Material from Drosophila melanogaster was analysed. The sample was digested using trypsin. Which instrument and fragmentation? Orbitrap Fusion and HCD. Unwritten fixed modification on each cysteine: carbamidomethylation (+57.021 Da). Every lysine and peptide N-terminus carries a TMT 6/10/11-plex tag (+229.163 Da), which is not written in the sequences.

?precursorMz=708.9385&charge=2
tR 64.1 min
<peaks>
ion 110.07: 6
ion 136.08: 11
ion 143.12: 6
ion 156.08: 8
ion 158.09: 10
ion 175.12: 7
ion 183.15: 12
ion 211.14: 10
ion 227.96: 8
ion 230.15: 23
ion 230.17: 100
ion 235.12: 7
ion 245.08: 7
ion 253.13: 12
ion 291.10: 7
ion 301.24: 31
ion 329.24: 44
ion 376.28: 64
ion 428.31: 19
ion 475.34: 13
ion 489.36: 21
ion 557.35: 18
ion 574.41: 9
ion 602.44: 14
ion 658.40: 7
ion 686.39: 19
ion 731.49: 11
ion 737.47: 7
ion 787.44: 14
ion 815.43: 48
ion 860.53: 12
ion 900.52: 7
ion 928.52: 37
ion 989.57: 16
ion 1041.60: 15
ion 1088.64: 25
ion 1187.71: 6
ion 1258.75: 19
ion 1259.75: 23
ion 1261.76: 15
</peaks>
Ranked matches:
  VVEEELIK | 0.99
Calculated monoisotopic mass: 1415.8641 Da
Precursor mass error: -1.2 ppm
Intensity explained: 70%
Backbone bonds with an ion: 7 of 7
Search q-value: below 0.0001
Neutral mass: 1415.862 Da
Order not fixed by the main ion series: none
Interpreted peaks: 230.17 [tag ion], 301.24 [a1], 329.24 [b1], 376.28 [y1], 428.31 [b2], 489.36 [y2], 557.35 [b3], 602.44 [y3], 658.40 [a4], 686.39 [b4], 731.49 [y4], 787.44 [a5], 815.43 [b5], 860.53 [y5], 900.52 [a6], 928.52 [b6], 989.57 [y6], 1041.60 [b7], 1088.64 [y7]